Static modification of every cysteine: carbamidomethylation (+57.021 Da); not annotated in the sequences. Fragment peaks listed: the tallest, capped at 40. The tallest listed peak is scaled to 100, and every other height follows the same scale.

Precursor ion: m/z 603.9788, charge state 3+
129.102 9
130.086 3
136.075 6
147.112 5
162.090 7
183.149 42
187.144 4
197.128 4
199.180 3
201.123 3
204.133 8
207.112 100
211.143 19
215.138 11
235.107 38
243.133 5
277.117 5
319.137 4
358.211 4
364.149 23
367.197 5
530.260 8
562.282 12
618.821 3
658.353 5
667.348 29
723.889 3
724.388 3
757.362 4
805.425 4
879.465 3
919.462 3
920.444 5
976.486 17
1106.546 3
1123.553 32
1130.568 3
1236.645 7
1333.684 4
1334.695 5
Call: SFELPIFGNFKYYGK (99%)
PTMs: none | Calculated mass: 1808.9138 Da | Order taken from the database: S1-F2
Matched peaks: y(1) at 147.112 | y(2) at 204.133 | y(3) at 367.197 | y(4) at 530.260 | y(5) at 658.353 | y(6) at 805.425 | y(7) at 919.462 | y(8) at 976.486 | y(9) at 1123.553 | y(9)^2+ at 562.282 | y(10) at 1236.645 | y(10)^2+ at 618.821 | y(11) at 1333.684 | y(11)^2+ at 667.348 | y(12)^2+ at 723.889 | b(2) at 235.107 | b(3) at 364.149 | y(1)-H2O at 129.102 | y(1)-NH3 at 130.086 | a(2) at 207.112 | internal-LP-CO at 183.149 | internal-LP at 211.143 | internal-EL-CO at 215.138 | internal-EL at 243.133 | internal-FE at 277.117 | internal-FGN at 319.137 | internal-PIF at 358.211 | Y immonium at 136.075 | y(12)^2+ M+1 at 724.388 | y(11) M+1 at 1334.695

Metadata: Source organism: Nasonia vitripennis. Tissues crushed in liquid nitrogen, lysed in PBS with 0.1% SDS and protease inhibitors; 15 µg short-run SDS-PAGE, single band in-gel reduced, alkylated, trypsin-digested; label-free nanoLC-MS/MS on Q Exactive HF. Digestion was done with trypsin. Measurements were performed with Q Exactive HF as the instrument.